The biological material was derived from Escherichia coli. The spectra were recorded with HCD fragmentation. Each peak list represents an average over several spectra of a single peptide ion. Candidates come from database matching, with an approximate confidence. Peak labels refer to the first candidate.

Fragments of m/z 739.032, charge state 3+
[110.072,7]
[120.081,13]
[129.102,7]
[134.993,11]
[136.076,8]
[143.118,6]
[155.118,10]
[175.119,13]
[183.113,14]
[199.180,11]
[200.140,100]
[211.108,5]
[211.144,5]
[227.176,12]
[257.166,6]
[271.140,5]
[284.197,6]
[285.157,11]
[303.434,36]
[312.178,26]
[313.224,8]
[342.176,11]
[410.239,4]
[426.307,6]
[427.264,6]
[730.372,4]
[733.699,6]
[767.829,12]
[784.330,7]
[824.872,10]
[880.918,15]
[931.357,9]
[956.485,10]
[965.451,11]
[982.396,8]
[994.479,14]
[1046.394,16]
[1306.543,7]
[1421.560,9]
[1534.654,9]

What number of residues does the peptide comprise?
Peptide length = 19 residues.

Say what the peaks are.
y1 +R at 175.119 | y2 +H at 312.178 | y6 at 784.330 | y7 +M[Oxidation] at 931.357 | y8 +D at 1046.394 | y10 +FI at 1306.543 | y11 +D at 1421.560 | y12 +I at 1534.654 | y12 2+ at 767.829 | y14 2+ +II at 880.918 | y17 2+ +GGI at 994.479 | b3 +NLG at 285.157 | b4 +G at 342.176 | y8-CH4SO at 982.396 | b2-NH3 at 211.108 | a2 at 200.140 | internal-II-CO at 199.180 | internal-II at 227.176 | internal-GII at 284.197 | imm. H at 110.072 | imm. F at 120.081

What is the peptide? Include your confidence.
NLGGIIIIDFIDM[Oxidation]NNEDHR
Confidence in the match: very high, 99%

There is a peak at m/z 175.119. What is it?
m/z 175.119: y1, the last residue (R), charge 1+.

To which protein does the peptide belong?
Ribonuclease G (rng, P0A9J0), residues 339 to 357.

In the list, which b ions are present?
b3 and b4.